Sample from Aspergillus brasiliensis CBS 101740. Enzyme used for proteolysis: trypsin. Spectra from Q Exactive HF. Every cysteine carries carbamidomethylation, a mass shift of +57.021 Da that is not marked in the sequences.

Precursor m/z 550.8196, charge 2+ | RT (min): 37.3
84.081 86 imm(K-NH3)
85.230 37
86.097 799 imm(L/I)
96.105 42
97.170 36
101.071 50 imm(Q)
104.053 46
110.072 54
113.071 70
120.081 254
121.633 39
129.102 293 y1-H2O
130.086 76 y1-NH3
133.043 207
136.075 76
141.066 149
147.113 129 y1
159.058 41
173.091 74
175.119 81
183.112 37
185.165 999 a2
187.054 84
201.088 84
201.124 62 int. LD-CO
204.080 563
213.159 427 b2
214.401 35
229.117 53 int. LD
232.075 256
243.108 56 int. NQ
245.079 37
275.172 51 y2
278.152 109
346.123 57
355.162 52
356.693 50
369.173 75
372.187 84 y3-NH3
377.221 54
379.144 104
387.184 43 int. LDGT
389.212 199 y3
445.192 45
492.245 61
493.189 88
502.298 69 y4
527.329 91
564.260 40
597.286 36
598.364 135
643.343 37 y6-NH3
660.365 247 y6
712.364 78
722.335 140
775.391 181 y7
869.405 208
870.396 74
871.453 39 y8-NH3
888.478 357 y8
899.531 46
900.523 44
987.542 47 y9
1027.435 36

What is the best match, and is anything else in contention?
LVLDGTINQK - confident, 99%
Probably mixed in: CAFTEDVMK, charge 2, m/z 550.74; its peaks: b2 at 232.075, y2 at 278.152, y3 at 377.221, b3 at 379.144, y4 at 492.245, y6 at 722.335, y7 at 869.405